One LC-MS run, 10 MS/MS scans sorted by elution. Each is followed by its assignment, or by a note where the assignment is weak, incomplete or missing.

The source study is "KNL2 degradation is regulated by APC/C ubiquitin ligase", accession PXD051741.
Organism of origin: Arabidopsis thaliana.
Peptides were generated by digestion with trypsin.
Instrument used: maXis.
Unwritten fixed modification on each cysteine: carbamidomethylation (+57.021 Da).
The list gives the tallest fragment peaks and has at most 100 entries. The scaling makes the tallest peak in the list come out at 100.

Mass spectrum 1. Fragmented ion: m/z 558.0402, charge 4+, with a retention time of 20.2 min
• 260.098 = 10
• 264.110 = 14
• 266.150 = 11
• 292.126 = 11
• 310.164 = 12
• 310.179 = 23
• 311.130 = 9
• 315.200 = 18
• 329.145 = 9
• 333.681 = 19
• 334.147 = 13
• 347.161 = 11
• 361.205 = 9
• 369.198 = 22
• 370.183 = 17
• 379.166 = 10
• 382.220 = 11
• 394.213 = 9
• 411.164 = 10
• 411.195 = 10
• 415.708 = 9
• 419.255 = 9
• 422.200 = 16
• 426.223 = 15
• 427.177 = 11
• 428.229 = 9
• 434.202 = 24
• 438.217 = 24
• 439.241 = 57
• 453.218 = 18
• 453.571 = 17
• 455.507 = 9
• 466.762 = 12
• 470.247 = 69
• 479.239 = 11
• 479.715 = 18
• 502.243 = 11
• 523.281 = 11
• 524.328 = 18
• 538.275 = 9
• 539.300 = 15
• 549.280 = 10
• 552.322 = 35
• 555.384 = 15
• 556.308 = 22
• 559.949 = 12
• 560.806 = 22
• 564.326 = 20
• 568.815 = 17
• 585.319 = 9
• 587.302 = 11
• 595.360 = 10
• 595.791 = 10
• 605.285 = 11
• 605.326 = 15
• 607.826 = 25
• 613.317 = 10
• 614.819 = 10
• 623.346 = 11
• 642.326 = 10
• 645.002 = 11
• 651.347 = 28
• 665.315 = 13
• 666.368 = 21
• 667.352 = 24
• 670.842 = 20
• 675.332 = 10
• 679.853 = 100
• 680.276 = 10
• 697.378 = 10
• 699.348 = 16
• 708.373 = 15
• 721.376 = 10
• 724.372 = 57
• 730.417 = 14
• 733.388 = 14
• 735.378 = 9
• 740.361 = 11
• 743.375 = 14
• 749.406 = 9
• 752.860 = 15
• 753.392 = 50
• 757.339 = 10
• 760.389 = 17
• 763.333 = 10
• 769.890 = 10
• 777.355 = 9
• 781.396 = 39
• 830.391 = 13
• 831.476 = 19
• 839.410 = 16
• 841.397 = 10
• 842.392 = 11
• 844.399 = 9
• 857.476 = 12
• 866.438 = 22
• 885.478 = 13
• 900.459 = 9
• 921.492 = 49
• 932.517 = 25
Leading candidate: RPAGGLN[Deamidated]GFGSHRPASPVTHGR, firm, 98%
Chemical formula: C95H149N35O28; Bond coverage: 14 of 21; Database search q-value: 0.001
Assignments:
369.198  y3
470.247  y4
666.368  y6
333.681  y6 2+
753.392  y7
921.492  y9
539.300  y10 2+
607.826  y11 2+
651.347  y12 2+
679.853  y13 2+
453.571  y13 3+
839.410  y16 2+
559.949  y16 3+
382.220  b4
439.241  b5
552.322  b6
667.352  b7
724.372  b8
587.302  b18 3+
453.218  y4-NH3
735.378  y7-H2O
670.842  y13-H2O 2+
524.328  a6
292.126  int. FGS
438.217  int. GSHR

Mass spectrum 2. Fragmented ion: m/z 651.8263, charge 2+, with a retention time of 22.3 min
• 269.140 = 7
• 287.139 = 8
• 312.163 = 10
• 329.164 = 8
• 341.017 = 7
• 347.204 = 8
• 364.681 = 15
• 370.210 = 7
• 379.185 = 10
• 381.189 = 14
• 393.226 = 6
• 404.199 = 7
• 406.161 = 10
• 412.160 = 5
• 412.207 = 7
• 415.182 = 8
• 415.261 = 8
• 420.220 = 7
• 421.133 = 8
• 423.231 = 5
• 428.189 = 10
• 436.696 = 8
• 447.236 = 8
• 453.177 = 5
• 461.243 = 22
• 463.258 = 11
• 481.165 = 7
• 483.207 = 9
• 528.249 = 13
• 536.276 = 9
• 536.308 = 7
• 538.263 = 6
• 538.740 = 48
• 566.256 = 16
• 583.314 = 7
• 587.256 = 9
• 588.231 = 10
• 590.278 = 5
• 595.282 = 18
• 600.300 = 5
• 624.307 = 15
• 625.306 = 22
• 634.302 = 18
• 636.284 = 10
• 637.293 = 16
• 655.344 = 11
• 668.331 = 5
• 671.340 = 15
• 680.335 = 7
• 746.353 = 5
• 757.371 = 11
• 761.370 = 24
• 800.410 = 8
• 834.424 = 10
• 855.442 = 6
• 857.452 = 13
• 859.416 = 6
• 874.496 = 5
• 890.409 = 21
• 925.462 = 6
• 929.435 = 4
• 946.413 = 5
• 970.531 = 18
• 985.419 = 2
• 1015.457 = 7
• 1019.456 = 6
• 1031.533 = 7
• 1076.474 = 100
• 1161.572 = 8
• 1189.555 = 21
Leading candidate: ILGEEHYNTAR, firm, 99%
Chemical formula: C56H87N17O19; Bond coverage: 8 of 10; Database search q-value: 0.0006; Cleavage: one end was not made by the enzyme
Assignments:
347.204  y3
461.243  y4
624.307  y5
761.370  y6
381.189  y6 2+
890.409  y7
1019.456  y8
1076.474  y9
538.740  y9 2+
1189.555  y10
595.282  y10 2+
436.696  y7-H2O 2+

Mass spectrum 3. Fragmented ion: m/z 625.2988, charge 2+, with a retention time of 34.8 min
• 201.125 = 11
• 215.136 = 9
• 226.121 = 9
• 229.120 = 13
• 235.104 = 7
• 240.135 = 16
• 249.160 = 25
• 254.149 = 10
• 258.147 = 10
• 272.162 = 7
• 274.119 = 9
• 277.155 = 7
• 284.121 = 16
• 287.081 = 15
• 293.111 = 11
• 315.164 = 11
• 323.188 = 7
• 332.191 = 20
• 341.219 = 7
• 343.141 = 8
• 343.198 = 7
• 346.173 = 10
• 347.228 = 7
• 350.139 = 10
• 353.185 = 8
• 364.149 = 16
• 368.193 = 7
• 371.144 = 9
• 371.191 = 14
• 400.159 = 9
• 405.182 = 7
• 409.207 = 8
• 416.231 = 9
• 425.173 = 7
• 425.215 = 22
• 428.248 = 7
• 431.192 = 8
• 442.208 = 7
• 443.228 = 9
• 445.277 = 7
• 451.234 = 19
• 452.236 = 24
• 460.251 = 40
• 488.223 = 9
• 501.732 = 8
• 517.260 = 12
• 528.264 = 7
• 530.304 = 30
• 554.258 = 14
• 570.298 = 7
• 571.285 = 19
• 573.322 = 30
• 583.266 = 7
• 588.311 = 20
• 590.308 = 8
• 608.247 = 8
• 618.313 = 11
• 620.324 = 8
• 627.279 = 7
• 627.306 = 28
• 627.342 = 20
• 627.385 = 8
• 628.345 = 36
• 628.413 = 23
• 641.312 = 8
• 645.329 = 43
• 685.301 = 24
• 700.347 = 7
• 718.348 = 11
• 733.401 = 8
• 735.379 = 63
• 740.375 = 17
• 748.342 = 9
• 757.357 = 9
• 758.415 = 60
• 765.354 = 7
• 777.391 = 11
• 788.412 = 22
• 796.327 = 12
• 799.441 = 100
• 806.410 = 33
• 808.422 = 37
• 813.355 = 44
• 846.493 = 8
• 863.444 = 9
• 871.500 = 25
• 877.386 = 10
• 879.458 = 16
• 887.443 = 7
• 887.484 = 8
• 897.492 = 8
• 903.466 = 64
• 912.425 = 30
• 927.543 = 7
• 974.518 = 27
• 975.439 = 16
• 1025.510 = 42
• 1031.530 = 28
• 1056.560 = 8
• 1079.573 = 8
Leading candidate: GCCLLDQVQR via the M+1 peak, fair, 80%
Assignments:
530.304  y4
645.329  y5
758.415  y6
871.500  y7
1031.530  y8

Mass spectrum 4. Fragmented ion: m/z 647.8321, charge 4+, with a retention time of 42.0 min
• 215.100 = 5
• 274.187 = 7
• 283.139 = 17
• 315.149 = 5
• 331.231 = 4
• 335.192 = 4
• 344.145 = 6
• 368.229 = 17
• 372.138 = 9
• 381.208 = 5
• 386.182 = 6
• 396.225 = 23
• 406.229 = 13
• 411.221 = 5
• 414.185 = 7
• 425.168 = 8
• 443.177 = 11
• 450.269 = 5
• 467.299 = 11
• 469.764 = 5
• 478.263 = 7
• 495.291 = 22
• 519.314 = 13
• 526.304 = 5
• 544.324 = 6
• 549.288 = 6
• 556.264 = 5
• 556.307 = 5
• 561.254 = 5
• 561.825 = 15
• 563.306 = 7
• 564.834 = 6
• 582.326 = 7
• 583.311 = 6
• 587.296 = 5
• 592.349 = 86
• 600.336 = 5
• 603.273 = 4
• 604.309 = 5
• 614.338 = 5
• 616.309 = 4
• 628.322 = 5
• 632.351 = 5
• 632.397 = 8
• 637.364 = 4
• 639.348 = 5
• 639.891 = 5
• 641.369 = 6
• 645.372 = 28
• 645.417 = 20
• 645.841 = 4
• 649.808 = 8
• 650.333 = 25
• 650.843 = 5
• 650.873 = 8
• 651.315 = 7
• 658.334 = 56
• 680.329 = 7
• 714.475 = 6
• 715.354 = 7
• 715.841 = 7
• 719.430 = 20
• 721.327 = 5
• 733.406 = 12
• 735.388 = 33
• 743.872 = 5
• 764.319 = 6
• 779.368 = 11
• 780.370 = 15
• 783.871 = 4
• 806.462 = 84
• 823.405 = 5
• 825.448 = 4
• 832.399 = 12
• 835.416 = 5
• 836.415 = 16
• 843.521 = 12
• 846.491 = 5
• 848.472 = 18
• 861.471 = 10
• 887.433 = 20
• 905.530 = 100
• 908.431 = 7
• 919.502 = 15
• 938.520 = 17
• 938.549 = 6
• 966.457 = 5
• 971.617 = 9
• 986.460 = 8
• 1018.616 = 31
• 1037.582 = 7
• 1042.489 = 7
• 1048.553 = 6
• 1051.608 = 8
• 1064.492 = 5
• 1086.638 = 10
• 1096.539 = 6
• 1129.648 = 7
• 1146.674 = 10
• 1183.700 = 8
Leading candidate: KESSEN[Deamidated]GKTENLAPAGLGAGLTSLDK, speculative, 30%; else KESSENGKTEN[Deamidated]LAPAGLGAGLTSLDK, speculative, 10%
Same sequence; the site is what is uncertain.
Assignments for the leading candidate:
563.306  y5
733.406  y7
861.471  y9
600.336  y13 2+
561.254  b5
603.273  b11 2+
779.368  b15 2+
919.502  y19-H2O 2+

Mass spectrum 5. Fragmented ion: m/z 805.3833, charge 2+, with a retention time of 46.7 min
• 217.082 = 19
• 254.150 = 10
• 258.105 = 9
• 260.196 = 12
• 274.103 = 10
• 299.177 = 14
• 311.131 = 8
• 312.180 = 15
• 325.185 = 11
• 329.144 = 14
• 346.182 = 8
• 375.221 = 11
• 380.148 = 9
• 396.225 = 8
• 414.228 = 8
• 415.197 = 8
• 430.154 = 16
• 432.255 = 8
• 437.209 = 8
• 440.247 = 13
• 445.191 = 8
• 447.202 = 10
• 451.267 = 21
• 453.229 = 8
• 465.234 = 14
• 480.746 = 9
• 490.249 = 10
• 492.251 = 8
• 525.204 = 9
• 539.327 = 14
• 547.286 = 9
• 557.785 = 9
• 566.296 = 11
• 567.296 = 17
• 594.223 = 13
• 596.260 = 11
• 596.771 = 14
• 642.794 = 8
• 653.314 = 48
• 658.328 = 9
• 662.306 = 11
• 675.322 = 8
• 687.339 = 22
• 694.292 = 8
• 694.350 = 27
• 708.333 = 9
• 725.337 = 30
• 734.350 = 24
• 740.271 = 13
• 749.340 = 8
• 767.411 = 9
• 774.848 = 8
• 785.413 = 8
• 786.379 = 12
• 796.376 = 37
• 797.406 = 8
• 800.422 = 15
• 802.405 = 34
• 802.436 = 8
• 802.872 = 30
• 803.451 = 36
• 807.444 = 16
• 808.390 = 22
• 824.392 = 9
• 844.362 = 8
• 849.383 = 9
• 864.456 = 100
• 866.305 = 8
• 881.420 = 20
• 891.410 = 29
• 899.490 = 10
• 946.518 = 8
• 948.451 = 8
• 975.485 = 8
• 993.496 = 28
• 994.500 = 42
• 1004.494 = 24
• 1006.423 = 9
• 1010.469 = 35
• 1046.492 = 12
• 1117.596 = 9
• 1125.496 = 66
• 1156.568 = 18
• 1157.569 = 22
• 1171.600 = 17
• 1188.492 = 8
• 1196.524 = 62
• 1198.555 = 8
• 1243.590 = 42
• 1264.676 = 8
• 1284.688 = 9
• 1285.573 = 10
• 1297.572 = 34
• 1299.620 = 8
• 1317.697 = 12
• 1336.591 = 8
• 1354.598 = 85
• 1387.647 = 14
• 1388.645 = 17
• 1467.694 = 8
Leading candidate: AALGTADEDIYDDIK, firm, 99%
Chemical formula: C69H108N16O28; Bond coverage: 12 of 14; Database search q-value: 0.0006; Cleavage: one end was not made by the enzyme
Assignments:
260.196  y2
375.221  y3
490.249  y4
653.314  y5
881.420  y7
1010.469  y8
1125.496  y9
1196.524  y10
1297.572  y11
1354.598  y12
1467.694  y13
734.350  y13 2+
414.228  b5
844.362  b9
1336.591  y12-H2O
725.337  y13-H2O 2+
396.225  b5-H2O
796.376  precursor-H2O 2+

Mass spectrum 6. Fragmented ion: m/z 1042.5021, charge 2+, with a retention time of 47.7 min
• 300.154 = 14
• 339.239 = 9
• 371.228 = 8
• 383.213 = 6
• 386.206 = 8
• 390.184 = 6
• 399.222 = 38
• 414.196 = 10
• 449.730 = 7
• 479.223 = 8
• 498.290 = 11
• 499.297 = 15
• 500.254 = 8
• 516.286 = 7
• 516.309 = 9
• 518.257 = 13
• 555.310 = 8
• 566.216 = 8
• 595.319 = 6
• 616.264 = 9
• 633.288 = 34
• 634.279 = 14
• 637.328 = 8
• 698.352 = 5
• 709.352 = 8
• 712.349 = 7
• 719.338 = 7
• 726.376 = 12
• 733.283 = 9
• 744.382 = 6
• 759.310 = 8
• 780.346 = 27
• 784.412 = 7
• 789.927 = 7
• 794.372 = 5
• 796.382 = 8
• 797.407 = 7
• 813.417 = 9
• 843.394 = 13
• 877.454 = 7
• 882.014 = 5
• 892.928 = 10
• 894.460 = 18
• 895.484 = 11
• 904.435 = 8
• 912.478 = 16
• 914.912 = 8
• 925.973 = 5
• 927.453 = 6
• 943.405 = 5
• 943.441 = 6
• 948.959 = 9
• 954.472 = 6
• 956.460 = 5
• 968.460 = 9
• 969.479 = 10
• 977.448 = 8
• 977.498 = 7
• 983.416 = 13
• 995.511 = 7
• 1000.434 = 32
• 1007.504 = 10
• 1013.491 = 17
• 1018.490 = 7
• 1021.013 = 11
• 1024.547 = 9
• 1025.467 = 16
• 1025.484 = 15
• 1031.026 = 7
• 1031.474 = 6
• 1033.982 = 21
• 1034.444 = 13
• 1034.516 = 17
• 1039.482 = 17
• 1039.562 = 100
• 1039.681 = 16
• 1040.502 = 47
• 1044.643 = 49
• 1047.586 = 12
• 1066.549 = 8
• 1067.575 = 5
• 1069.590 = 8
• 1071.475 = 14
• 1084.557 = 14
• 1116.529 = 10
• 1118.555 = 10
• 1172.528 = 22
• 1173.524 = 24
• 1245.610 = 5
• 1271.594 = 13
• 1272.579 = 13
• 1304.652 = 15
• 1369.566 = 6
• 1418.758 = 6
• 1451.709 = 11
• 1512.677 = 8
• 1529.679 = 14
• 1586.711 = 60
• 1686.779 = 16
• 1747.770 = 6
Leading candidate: GEIVVGGNSVTAGYFN[Deamidated]NQEK, good, 95%
Chemical formula: C90H138N24O33; Bond coverage: 13 of 19; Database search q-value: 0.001
Assignments:
518.257  y4
633.288  y5
780.346  y6
943.405  y7
1000.434  y8
1071.475  y9
1172.528  y10
1271.594  y11
1529.679  y14
1586.711  y15
843.394  y16 2+
892.928  y17 2+
300.154  b3
399.222  b4
498.290  b5
555.310  b6
726.376  b8
813.417  b9
912.478  b10
1084.557  b12
1304.652  b14
1451.709  b15
386.206  y3-H2O
500.254  y4-H2O
616.264  y5-NH3
983.416  y8-NH3
1512.677  y14-NH3
709.352  b8-NH3
796.382  b9-NH3
894.460  b10-H2O
995.511  b11-H2O
1066.549  b12-H2O
371.228  a4
1033.982  precursor-NH3 2+
1173.524  y10 13C

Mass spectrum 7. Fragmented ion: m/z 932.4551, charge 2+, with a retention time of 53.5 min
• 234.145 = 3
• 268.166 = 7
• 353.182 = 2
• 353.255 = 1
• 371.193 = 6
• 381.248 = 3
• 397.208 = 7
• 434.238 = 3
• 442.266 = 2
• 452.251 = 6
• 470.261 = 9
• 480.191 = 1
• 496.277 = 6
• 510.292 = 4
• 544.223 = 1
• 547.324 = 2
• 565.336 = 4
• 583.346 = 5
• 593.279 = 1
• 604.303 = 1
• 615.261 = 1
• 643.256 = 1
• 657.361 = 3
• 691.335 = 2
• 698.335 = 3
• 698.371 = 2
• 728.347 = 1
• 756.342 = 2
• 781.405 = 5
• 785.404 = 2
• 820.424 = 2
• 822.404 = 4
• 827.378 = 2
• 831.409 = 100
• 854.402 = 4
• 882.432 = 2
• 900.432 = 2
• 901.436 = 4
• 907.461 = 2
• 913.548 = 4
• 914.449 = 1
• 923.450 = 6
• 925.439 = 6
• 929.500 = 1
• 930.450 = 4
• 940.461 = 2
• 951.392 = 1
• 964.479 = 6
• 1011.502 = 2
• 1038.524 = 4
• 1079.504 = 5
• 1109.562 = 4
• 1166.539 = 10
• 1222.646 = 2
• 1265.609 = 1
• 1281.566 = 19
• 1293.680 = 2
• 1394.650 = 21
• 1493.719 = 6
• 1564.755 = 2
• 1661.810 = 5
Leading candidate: not identified

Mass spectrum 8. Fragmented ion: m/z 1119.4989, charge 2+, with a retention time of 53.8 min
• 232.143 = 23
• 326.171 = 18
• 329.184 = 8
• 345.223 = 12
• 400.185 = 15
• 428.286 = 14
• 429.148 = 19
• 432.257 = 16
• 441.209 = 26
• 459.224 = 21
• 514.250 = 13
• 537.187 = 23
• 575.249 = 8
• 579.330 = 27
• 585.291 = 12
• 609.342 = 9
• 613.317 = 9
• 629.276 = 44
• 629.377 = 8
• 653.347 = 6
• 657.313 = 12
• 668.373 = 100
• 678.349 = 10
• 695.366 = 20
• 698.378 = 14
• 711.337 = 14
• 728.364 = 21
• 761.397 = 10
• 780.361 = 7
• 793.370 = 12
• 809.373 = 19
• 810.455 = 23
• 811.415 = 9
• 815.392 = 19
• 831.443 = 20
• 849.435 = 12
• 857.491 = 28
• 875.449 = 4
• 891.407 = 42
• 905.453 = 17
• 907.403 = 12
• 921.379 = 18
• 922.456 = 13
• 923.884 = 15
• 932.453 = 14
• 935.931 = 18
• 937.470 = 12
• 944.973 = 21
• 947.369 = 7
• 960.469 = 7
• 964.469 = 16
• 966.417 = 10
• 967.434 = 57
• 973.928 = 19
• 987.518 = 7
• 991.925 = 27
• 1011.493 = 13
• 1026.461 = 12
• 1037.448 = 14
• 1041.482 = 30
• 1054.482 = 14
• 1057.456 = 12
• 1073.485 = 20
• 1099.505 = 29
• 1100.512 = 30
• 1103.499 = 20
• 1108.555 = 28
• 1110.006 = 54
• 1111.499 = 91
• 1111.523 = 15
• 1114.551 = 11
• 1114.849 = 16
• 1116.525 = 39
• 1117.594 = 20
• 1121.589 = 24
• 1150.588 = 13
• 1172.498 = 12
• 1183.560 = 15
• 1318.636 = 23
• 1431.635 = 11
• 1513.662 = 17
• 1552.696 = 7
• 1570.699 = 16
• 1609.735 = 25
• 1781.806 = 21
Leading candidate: TSDPLDGSM[Oxidation]QTEESDRPLPF, fair, 75%
Assignments:
629.377  y5
831.443  y7
960.469  y8
1318.636  y11
1552.696  y13
1609.735  y14
514.250  b5
629.276  b6

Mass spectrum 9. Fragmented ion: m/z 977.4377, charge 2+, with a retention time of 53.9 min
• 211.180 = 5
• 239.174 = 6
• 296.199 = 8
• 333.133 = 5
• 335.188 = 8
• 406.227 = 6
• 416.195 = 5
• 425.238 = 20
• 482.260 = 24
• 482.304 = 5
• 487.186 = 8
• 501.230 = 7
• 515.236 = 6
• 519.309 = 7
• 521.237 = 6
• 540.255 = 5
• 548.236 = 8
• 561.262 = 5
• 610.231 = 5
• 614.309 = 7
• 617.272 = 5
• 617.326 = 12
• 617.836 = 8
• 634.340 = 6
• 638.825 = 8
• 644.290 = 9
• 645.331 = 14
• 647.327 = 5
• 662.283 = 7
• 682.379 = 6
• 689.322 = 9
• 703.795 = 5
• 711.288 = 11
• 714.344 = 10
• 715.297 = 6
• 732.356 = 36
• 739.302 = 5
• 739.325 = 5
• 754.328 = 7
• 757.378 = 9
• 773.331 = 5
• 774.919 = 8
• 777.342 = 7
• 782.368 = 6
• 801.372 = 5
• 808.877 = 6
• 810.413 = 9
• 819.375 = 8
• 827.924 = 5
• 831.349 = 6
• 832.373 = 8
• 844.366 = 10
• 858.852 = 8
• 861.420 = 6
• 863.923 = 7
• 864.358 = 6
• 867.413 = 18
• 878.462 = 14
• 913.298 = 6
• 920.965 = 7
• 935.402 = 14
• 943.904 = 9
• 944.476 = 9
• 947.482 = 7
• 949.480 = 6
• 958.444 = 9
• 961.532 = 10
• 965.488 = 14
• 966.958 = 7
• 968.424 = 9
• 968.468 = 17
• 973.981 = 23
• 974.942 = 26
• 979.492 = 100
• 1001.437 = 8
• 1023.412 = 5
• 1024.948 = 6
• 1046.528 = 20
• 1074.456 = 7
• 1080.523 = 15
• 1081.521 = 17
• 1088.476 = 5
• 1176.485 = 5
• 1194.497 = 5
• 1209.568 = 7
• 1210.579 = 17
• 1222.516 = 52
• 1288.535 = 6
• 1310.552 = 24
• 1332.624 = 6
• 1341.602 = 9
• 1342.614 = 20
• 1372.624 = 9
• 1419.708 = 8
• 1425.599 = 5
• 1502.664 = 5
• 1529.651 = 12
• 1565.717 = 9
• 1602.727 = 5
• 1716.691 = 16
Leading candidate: [Delta:H(2)C(2)]-VLGEGYSPEDEEDM[Oxidation]TIK, tentative, 40%
Assignments:
1222.516  y10
1529.651  y13
239.174  b2
296.199  b3
425.238  b4
482.260  b5
645.331  b6
732.356  b7
958.444  b9
864.358  y7-NH3
714.344  b7-H2O
211.180  a2
617.326  a6
968.424  precursor-H2O 2+

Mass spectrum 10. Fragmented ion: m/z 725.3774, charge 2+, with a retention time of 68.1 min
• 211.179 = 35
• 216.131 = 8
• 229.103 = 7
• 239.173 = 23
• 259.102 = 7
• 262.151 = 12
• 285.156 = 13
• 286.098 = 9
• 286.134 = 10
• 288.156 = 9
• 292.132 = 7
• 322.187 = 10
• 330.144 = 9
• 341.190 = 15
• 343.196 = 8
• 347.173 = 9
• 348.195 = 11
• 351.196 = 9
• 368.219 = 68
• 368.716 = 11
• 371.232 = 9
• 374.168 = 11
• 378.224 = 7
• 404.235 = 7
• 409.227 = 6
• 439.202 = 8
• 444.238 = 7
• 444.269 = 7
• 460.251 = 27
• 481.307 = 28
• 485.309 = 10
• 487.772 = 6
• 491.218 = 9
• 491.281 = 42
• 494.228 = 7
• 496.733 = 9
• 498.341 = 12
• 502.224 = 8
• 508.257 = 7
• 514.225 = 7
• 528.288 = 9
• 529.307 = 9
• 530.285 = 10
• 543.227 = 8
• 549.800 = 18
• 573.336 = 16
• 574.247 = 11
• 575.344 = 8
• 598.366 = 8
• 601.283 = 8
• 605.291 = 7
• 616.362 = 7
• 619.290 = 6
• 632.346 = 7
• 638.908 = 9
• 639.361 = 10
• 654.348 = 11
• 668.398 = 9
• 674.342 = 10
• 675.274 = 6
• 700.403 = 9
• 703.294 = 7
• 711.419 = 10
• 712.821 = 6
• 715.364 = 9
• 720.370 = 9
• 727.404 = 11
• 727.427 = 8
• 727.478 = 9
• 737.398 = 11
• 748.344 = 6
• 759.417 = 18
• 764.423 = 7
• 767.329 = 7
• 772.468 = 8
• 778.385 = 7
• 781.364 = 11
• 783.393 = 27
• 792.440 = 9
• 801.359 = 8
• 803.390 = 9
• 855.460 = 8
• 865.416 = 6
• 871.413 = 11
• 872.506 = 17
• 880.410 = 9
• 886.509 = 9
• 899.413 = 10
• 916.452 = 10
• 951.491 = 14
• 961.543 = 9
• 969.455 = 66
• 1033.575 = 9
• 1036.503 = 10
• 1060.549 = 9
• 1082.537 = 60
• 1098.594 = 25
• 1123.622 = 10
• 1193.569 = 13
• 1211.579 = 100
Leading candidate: [Delta:H(2)C(2)]-VLELADEYGLSSK, good, 85%
Bond coverage: 6 of 12; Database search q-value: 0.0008
Assignments:
491.281  y5
654.348  y6
783.393  y7
969.455  y9
1082.537  y10
1211.579  y11
239.173  b2
368.219  b3
481.307  b4
216.131  y2-H2O
880.410  y8-H2O
1193.569  y11-H2O
211.179  a2
288.156  int. LSS